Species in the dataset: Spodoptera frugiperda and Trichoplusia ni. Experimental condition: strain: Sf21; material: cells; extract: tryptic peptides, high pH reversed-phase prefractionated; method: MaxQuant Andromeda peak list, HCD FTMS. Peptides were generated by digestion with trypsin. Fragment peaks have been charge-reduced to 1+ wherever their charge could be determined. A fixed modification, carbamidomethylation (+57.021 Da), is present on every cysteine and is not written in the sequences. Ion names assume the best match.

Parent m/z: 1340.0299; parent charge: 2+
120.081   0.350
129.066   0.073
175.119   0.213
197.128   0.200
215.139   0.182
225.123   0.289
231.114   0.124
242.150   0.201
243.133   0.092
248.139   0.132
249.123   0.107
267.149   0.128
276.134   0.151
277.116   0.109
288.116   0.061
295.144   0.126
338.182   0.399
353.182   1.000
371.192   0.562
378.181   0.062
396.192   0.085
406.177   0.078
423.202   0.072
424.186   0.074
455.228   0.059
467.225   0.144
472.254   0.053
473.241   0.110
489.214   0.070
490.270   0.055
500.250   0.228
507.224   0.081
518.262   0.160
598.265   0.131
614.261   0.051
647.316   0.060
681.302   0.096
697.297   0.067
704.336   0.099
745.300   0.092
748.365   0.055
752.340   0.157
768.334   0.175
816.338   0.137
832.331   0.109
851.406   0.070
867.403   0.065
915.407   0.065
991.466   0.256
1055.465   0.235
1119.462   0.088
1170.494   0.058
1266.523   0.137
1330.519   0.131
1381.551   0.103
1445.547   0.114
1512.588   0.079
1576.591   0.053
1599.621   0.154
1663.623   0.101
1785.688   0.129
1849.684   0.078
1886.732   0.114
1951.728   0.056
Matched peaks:
y1 175.119
y2 338.182
y3 467.225
y4 598.265
y5 745.300
y6 816.338
y7 915.407
y9 1119.462
b2 243.133
b3 371.192
b4 518.262
y5-CH4SO 681.302
y6-CH4SO 752.340
y7-CH4SO 851.406
y9-CH4SO 1055.465
y10-CH4SO 1170.494
y11-CH4SO 1330.519
y12-CH4SO 1445.547
y13-CH4SO 1576.591
y14-CH4SO 1663.623
y16-CH4SO 1849.684
b2-H2O 225.123
b3-H2O 353.182
b4-H2O 500.250
b5-H2O 647.316
b6-H2O 748.365
b14-H2O 1599.621
a2 215.139
int. FT-H2O 231.114
int. LQ 242.150
int. QF-CO 248.139
int. FT 249.123
int. FF-CO 267.149
int. QF 276.134
int. FF 295.144
int. FFT-H2O 378.181
int. FFT 396.192
int. QFF 423.202
imm(F) 120.081
ID: ELQFFTGESMDCDGM[+15.9949]VAM[+15.9949]MEYR [likely, 65%]; or ELQFFTGESMDCDGM[+15.9949]VAMM[+15.9949]EYR [unlikely, 25%]; or ELQFFTGESM[+15.9949]DCDGMVAM[+15.9949]MEYR [unlikely, 5%]
Observed mass: 2678.045 Da